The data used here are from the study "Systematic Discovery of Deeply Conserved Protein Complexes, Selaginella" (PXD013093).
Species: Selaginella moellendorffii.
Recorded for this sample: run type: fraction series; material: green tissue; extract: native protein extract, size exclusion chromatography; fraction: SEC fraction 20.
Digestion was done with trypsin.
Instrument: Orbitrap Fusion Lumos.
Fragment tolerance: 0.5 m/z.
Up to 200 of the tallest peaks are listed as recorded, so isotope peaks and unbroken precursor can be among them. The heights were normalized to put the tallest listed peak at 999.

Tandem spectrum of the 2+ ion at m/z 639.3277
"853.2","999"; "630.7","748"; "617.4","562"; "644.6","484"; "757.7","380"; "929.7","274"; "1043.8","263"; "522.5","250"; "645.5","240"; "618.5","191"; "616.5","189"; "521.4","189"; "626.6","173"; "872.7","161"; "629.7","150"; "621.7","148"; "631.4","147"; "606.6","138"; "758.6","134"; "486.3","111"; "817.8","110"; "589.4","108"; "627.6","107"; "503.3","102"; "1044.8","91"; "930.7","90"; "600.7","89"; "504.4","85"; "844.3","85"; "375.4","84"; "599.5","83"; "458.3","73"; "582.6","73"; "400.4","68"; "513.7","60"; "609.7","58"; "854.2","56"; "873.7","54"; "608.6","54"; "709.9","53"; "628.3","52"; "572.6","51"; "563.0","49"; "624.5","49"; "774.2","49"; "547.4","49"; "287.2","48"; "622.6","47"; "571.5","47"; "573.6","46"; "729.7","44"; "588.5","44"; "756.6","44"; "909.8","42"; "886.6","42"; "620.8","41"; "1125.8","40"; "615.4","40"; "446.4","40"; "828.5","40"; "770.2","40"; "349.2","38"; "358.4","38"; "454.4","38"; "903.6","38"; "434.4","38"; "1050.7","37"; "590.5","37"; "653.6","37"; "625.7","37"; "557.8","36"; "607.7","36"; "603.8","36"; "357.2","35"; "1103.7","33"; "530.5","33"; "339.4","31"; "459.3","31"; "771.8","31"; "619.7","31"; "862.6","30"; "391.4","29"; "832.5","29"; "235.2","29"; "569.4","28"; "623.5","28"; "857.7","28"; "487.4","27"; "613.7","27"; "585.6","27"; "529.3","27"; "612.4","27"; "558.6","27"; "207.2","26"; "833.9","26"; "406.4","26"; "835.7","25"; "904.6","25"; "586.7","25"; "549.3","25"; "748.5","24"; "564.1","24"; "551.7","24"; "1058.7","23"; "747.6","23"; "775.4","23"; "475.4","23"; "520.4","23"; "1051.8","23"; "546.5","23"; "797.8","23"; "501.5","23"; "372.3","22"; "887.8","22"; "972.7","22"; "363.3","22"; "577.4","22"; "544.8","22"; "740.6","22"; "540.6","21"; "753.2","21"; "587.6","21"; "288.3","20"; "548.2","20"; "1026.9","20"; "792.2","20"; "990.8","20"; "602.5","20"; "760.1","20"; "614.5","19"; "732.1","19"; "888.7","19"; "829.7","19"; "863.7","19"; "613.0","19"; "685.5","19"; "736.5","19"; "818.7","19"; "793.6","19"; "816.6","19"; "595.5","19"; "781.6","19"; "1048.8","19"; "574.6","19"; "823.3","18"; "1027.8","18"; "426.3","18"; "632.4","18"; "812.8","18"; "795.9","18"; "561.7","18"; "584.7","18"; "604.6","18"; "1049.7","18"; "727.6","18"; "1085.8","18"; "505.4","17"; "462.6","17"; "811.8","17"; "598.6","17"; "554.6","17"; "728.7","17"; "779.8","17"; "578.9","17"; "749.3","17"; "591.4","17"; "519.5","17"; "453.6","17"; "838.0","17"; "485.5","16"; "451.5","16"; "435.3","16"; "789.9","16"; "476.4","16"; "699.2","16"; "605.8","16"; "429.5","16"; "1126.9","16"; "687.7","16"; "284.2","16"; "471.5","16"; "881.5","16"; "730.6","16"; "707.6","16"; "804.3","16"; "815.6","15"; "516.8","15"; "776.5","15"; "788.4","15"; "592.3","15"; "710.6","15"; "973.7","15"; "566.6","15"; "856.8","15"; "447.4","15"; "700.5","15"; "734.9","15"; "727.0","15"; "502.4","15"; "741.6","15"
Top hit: YANGDLPTASIR, probability 0.50; alternatively YANGDIPTASIR, probability 0.50
These differ only by I and L, which have the same mass.
Fragment ions (best match): b2 235.2, y3-NH3 358.4, y3 375.4, b4 406.4, y4 446.4, y4 M+1 447.4, b5-H2O 503.3, b5 521.4, y10²⁺ 522.5, b6-H2O 616.5, b6-NH3 617.4, b6-NH3 M+1 618.5, y6-H2O 626.6, parent-H2O²⁺ 630.7, y6 644.6, y6 M+1 645.5, y7-NH3 740.6, y7 757.7, y7 M+1 758.6, b8 832.5, y8 872.7, y8 M+1 873.7, b9 903.6, b9 M+1 904.6, y9 929.7, y9 M+1 930.7, y10 1043.8, y10 M+1 1044.8, b11 1103.7